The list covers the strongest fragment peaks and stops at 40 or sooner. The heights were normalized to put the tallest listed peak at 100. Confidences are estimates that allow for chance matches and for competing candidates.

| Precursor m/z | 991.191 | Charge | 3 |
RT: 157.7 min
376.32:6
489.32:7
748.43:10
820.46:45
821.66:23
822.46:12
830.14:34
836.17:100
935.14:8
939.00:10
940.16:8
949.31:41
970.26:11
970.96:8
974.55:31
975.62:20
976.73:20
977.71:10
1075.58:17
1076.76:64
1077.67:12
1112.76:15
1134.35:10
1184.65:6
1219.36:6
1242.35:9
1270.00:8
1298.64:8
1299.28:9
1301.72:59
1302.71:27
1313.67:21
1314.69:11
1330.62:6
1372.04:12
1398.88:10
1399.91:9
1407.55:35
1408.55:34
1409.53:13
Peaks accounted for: y1 +K(+229.16) at 376.32, y2 +L at 489.32, y4 +C(+57.02)V at 748.43, y6 +PE at 974.55, y7 +T at 1075.58, y9 +PE at 1301.72, y10++ +K(+229.16) at 830.14, y14++ at 1076.76, y15++ +D at 1134.35, y17++ +GI at 1219.36, y18++ +T at 1270.00, b6 at 820.46, b9 +SNY at 1184.65, b10 +E at 1313.67, b11++ +K(+229.16) at 836.17, b13++ +PE at 949.31, b16++ +TPE at 1112.76, b18++ +C(+57.02)V at 1242.35, b19++ +L at 1298.64, b6 isotope at 821.66, y6 isotope at 975.62, y9 isotope at 1302.71, b10 isotope at 1314.69
Interpretation: (+229.16)-GFTGIDSNYEK(+229.16)PETPEC(+57.02)VLK(+229.16) (99%)
Modified residues: a TMT 6/10/11-plex tag on the N-terminus, a TMT 6/10/11-plex tag on K11, carbamidomethylation on C17 and a TMT 6/10/11-plex tag on K20; Chemical formula: C124[13C]12H214N27[15N]3O41S; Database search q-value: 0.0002; Source protein: 3'-phosphoadenosine 5'-phosphosulfate synthase 2 (Papss2, F7FL77); Protein positions: 173-192; Taxon: Rattus norvegicus; Observed mass: 2970.551 Da; Residues whose order the peaks leave open: G1-F2, G4-I5, S7-Y9, P12-E13, P15-E16, C17-V18

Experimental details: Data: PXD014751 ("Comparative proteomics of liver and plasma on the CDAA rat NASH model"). The origin of the sample is Rattus norvegicus. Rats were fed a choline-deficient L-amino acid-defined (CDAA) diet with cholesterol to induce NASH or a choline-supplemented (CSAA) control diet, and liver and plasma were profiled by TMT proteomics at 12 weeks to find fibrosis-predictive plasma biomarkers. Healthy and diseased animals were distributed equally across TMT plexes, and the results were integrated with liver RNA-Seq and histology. Proteolysis: trypsin. Fragmentation by CID; spectra measured on Orbitrap Fusion Lumos. Fragment m/z values are accurate only to about 0.5.